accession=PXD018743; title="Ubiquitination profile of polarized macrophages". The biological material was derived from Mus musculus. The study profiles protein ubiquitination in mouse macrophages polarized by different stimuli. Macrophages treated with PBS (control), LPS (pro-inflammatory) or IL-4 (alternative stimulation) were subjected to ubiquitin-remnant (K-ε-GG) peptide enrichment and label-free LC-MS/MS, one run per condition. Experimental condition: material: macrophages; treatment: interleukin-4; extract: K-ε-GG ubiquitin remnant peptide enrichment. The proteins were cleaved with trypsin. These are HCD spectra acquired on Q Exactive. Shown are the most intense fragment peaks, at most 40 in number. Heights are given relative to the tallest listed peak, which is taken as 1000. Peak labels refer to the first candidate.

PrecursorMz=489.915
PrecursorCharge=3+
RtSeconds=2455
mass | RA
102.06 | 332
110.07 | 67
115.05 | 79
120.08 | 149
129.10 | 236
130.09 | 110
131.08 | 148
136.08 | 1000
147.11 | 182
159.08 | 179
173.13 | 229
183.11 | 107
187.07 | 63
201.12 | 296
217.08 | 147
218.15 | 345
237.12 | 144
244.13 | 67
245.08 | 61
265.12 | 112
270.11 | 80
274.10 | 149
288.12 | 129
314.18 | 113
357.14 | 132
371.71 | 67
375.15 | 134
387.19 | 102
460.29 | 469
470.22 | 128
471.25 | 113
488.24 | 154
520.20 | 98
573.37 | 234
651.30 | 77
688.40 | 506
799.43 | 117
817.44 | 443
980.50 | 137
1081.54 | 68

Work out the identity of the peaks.
102.06 (Imm-E), 129.10 (y1-H2O), 130.09 (y1-NH3), 131.08 (internal SA-CO), 136.08 (Imm-Y), 147.11 (y1), 159.08 (internal SA), 173.13 (a2), 183.11 (b2-H2O), 187.07 (internal AD), 201.12 (b2), 217.08 (internal DT), 218.15 (y2), 237.12 (internal TY-CO), 245.08 (internal ED), 265.12 (internal TY), 270.11 (internal ADT-H2O), 274.10 (internal SAD), 288.12 (internal ADT), 314.18 (internal K[GG]A), 375.15 (internal SADT), 387.19 (b4), 460.29 (y3), 470.22 (b5-H2O), 488.24 (b5), 573.37 (y4), 651.30 (b6), 688.40 (y5), 799.43 (y6-H2O), 817.44 (y6), 980.50 (y7)

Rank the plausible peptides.
  LSADTYEDLK[GG]AK, 99%

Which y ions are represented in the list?
y1, y2, y3, y4, y5, y6 and y7.

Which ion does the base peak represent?
The m/z 136.08 peak is Imm-Y, meaning the immonium ion of tyrosine.

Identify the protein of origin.
C-Maf-inducing protein (Cmip, Q9D486), residues 747 to 758.

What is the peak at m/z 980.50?
The signal at m/z 980.50 is annotated y7: the last 7 residues (YEDLKAK), charge 1+.